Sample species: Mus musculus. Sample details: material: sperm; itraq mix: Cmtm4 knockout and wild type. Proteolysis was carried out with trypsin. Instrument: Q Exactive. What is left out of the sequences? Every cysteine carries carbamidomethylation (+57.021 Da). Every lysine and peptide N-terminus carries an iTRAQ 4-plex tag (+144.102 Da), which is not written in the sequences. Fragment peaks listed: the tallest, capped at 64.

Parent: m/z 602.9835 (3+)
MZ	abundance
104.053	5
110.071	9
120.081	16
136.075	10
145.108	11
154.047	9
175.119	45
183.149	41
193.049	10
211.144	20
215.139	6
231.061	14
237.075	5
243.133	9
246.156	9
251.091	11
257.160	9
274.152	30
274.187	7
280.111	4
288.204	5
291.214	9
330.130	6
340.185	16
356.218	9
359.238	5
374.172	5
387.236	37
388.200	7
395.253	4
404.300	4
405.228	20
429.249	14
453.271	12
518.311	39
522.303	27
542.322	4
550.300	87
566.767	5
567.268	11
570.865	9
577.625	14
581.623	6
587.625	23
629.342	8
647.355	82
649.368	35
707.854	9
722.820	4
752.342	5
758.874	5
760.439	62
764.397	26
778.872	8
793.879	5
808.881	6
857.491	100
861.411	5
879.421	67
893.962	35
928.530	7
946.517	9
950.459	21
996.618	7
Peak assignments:
175.119,y1 +R
274.187,y2 +V
405.228,y3 +M
518.311,y4 +L
647.355,y5 +E
760.439,y6 +L
857.491,y7 +P
429.249,y7++
928.530,y8 +A
274.152,b1 +E
387.236,b2 +L
550.300,b3 +Y
649.368,b4 +V
764.397,b5 +D
879.421,b6 +D
950.459,b7 +A
257.160,y2-NH3
388.200,y3-NH3
629.342,y5-H2O
861.411,b6-H2O
246.156,a1
359.238,a2
522.303,a3
183.149,PL-CO internal
211.144,PL internal
215.139,LE-CO internal
231.061,DD internal
243.133,LE internal
330.130,VDD internal
340.185,PLE internal
356.218,LEL internal
374.172,ELM internal
453.271,PLEL internal
104.053,imm. M
136.075,imm. Y
145.108,intact tag
Potential peptides:
1) ELYVDDAPLELMVR, probability 0.99
Calculated monoisotopic mass: 1805.9355 Da
Intensity explained: 78%
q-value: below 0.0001
Source protein: Nuclear pore membrane glycoprotein 210-like (Nup210l, Q9D2F7)
Organism: Mus musculus
Observed mass: 1805.929 Da